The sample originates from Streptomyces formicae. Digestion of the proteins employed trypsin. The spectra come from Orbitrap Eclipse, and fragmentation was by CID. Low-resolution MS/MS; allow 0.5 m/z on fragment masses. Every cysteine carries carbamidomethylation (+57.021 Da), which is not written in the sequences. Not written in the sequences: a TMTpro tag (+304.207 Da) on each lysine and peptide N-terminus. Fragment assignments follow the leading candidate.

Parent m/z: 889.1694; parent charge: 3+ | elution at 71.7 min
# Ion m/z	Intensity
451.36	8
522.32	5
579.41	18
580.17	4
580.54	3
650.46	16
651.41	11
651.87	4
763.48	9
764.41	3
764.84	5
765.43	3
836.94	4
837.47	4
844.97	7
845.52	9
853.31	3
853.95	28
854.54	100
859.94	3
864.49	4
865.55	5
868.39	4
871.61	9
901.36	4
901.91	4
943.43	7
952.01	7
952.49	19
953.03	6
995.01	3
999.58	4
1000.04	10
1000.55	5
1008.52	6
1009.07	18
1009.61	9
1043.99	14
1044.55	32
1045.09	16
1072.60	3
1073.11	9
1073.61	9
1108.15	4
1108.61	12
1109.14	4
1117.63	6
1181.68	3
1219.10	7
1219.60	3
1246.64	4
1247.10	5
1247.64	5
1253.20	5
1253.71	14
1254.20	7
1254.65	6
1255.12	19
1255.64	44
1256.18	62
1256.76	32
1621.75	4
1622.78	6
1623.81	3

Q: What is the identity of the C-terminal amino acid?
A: The residue is lysine (K).

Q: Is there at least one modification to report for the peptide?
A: No modifications to list.

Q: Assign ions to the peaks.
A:
451.36  y1+
522.32  y2+
579.41  y3+
650.46  y4+
763.48  y5+
764.41  y5+ isotope
844.97  b14++
864.49  y6+
952.49  b16++
1000.04  b17-NH3++ or b17-H2O++
1008.52  b17++
1044.55  b18++
1045.09  y18++
1072.60  b19++
1073.61  y19++ or a8+

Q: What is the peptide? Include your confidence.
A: {"QSGTVRPAAEGGLCLTLAGAK": "very high"}

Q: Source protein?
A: Ricin B lectin domain-containing protein (KY5_5169, A0A291QF93), residues 475 to 495.

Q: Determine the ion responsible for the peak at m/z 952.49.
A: m/z 952.49 = b16++; the first 16 residues (QSGTVRPAAEGGLCLT), charge 2+.

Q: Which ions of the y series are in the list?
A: y1, y2, y3, y4, y5, y6 and y18.